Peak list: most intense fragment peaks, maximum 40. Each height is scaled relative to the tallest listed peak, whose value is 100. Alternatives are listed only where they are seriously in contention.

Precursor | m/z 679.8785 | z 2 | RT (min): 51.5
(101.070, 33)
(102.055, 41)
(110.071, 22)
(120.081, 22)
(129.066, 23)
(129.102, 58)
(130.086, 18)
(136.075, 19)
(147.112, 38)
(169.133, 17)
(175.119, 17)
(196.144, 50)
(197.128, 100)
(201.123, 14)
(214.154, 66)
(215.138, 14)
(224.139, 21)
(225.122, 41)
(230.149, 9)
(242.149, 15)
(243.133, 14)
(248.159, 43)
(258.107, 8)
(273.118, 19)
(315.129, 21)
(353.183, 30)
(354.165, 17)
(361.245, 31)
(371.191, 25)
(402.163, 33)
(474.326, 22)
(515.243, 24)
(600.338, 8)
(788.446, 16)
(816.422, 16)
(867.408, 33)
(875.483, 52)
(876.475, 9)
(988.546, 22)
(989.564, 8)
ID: QIEISGQEILTK (moderate) / QLEISGQEILTK (very weak)
Mass alone cannot separate the I and L versions.
Neutral mass: 1357.742 Da
Identified fragments for the first candidate:
(101.070, 33) = a1
(102.055, 41) = immonium E
(110.071, 22) = unassigned
(120.081, 22) = unassigned
(129.066, 23) = unassigned
(129.102, 58) = y1-H2O
(130.086, 18) = y1-NH3
(136.075, 19) = unassigned
(147.112, 38) = y1
(169.133, 17) = unassigned
(175.119, 17) = unassigned
(196.144, 50) = unassigned
(197.128, 100) = internal-LT-H2O
(201.123, 14) = internal-IS
(214.154, 66) = a2
(215.138, 14) = internal-LT
(224.139, 21) = b2-H2O
(225.122, 41) = b2-NH3
(230.149, 9) = y2-H2O
(242.149, 15) = b2
(243.133, 14) = internal-IE
(248.159, 43) = y2
(258.107, 8) = internal-QE
(273.118, 19) = internal-SGQ
(315.129, 21) = internal-GQE
(353.183, 30) = b3-H2O
(354.165, 17) = b3-NH3
(361.245, 31) = y3
(371.191, 25) = b3
(402.163, 33) = internal-SGQE
(474.326, 22) = y4
(515.243, 24) = unassigned
(600.338, 8) = unassigned
(788.446, 16) = y7
(816.422, 16) = unassigned
(867.408, 33) = unassigned
(875.483, 52) = y8
(876.475, 9) = unassigned
(988.546, 22) = unassigned
(989.564, 8) = unassigned

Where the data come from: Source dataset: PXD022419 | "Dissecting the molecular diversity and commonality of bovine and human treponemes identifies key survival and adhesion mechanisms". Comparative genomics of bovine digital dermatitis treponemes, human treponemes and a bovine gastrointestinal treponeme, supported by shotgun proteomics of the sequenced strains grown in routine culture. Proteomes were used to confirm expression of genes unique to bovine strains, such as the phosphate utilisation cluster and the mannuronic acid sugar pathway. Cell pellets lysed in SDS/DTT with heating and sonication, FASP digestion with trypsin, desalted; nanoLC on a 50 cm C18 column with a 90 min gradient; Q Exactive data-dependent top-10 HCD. Conditions of this sample: material: cell pellet. Proteolytic enzyme: trypsin. The mass spectrometer was Q Exactive.